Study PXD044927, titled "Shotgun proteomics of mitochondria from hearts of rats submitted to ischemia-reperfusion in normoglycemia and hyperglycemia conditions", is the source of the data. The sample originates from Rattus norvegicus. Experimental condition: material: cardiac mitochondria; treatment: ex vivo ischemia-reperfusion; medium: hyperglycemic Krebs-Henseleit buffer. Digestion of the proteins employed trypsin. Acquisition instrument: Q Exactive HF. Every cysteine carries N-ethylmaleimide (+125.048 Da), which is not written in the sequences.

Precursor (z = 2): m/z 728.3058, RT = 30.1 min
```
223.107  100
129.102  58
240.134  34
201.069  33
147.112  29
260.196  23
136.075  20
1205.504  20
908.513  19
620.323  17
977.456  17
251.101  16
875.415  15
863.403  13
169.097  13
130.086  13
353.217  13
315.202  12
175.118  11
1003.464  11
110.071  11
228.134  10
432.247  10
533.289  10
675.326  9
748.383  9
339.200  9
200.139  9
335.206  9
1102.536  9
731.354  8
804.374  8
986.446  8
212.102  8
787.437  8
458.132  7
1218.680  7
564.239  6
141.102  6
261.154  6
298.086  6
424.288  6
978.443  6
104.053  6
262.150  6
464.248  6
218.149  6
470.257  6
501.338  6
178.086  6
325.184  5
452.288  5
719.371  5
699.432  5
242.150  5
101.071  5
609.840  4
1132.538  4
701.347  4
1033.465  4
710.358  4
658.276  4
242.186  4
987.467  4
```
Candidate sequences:
1) SYCNDQSTGDIK | almost certain, 99%
Chemical formula: C59H90N16O25S
Monoisotopic mass: 1454.5984 Da
Matched intensity: 49%
Bonds covered: 9 of 11
Observed mass: 1454.597 Da
Residues the ladder does not order: S1-Y2, G9-D10
Peak labels:
```
223.107  100 a2
129.102  58 y1-18
240.134  34 ?
201.069  33 ?
147.112  29 y1
260.196  23 y2
136.075  20 imm(Y)
1205.504  20 y10
908.513  19 ?
620.323  17 y6
977.456  17 y9
251.101  16 b2
875.415  15 ?
863.403  13 y8
169.097  13 ?
130.086  13 y1-17
353.217  13 ?
315.202  12 ?
175.118  11 ?
1003.464  11 ?
110.071  11 ?
228.134  10 ?
432.247  10 y4
533.289  10 y5
675.326  9 ?
748.383  9 y7
339.200  9 ?
200.139  9 ?
335.206  9 ?
1102.536  9 ?
731.354  8 y7-17
804.374  8 ?
986.446  8 ?
212.102  8 ?
787.437  8 ?
458.132  7 int(CND)
1218.680  7 ?
564.239  6 ?
141.102  6 ?
261.154  6 ?
298.086  6 ?
424.288  6 ?
978.443  6 ?
104.053  6 ?
262.150  6 ?
464.248  6 ?
218.149  6 ?
470.257  6 ?
501.338  6 ?
178.086  6 ?
325.184  5 ?
452.288  5 ?
719.371  5 ?
699.432  5 ?
242.150  5 ?
101.071  5 imm(Q)
609.840  4 ?
1132.538  4 ?
701.347  4 ?
1033.465  4 ?
710.358  4 ?
658.276  4 ?
242.186  4 y2-18
987.467  4 ?
```